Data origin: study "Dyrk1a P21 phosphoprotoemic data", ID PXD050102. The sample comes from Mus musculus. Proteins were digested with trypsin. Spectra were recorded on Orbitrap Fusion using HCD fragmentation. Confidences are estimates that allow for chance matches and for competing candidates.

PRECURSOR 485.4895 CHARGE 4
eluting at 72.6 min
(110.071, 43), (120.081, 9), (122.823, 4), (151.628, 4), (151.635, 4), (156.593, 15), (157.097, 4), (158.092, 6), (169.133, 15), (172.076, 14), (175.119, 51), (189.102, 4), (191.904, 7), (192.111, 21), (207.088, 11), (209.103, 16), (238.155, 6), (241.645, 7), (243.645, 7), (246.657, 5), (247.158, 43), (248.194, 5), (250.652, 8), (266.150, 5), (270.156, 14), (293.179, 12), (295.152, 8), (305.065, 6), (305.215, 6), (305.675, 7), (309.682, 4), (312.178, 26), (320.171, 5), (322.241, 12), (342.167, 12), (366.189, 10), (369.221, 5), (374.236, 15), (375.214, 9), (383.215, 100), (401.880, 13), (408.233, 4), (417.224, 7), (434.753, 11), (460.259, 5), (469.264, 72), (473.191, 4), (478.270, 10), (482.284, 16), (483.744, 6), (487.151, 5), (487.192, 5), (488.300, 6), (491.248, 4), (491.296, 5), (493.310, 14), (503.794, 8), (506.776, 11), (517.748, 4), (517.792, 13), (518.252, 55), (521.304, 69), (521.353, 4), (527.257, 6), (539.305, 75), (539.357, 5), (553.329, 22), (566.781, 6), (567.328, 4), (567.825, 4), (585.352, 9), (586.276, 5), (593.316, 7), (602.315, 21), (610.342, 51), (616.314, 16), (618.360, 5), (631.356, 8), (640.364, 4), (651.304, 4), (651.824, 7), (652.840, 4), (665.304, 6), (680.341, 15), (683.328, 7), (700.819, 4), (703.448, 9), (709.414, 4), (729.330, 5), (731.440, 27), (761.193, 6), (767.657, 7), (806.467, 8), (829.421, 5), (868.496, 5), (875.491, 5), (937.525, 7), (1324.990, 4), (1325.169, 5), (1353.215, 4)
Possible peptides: {"(tmtpro)-S(ph)FPLHS(ph)PVAGVAHR": "very strong"}
Mods: a TMTpro tag on the N-terminus, phosphorylation on S1 and phosphorylation on S6 | Calculated monoisotopic mass: 1937.9239 Da | Mass error: +2.6 ppm | Protein match: Neuralized-like protein 4 (Neurl4, Q5NCX5) | Position in protein: 904-917
Ion assignments: {"y1": 175.119, "y2": 312.178, "y2 2+": 156.593, "y3": 383.215, "y3 2+": 192.111, "y4": 482.284, "y4 2+": 241.645, "y5": 539.305, "y5 2+": 270.156, "y6": 610.342, "y6 2+": 305.675, "y7": 709.414, "y8": 806.467, "b4": 829.421, "b5 2+": 483.744, "b8 2+": 665.304, "b9 2+": 700.819, "b10 2+": 729.330, "y1-NH3": 158.092, "y2-NH3": 295.152, "y3-NH3": 366.189, "y6-NH3": 593.316, "y9-H3PO4": 875.491, "y10-H3PO4 2+": 506.776, "b2-H3PO4": 521.304, "b3-H3PO4": 618.360, "b4-H3PO4": 731.440, "b5-H3PO4": 868.496, "b5-H3PO4 2+": 434.753, "b6-H3PO4 2+": 518.252, "b7-H3PO4 2+": 566.781, "b8-H3PO4 2+": 616.314, "b10-H3PO4 2+": 680.341, "internal GV": 157.097, "internal AH": 209.103, "internal HS(ph)": 305.065, "imm H": 110.071, "imm F": 120.081, "tag ion": 305.215}